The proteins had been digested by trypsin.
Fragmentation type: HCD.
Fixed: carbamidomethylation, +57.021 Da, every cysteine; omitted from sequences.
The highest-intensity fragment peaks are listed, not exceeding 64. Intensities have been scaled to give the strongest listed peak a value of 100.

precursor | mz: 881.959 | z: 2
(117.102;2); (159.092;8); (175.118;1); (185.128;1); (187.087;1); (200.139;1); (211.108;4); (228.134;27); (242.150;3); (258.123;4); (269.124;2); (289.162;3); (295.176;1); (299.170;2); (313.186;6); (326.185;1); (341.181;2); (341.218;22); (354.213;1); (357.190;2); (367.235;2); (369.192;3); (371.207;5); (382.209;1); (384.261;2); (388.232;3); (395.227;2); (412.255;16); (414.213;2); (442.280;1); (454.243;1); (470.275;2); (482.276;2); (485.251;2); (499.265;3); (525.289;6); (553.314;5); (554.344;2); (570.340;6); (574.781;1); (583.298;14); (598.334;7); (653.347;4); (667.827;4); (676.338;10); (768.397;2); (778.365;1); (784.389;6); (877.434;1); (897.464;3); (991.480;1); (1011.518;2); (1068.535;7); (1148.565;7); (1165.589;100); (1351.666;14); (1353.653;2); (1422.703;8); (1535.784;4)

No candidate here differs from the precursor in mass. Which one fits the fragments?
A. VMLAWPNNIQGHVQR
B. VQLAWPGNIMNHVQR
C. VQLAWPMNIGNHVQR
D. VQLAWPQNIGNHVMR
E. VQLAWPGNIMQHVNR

E. The counts of b and y ions that match are 1 for A, 17 for B, 14 for C, 13 for D and 20 for E.

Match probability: 99%
Identified fragments: y1 = 175.118; y2 = 289.162; y3 = 388.232; y4 = 525.289; y5 = 653.347; y6 = 784.389; y7 = 897.464; y8 = 1011.518; y9 = 1068.535; y10 = 1165.589; y10²⁺ = 583.298; y11 = 1351.666; y11²⁺ = 676.338; y12 = 1422.703; y13 = 1535.784; y13²⁺ = 768.397; b2 = 228.134; b3 = 341.218; b4 = 412.255; b5 = 598.334; y3-NH3 = 371.207; y10-NH3 = 1148.565; y10-NH3²⁺ = 574.781; y11-NH3²⁺ = 667.827; b2-NH3 = 211.108; b4-NH3 = 395.227; a2 = 200.139; a4 = 384.261; a5 = 570.340; int(LA) = 185.128; int(QL) = 242.150; int(AW) = 258.123; int(PGN) = 269.124; int(QLA) = 313.186; int(PGNI) = 382.209; int(QLAW) = 499.265; imm(W) = 159.092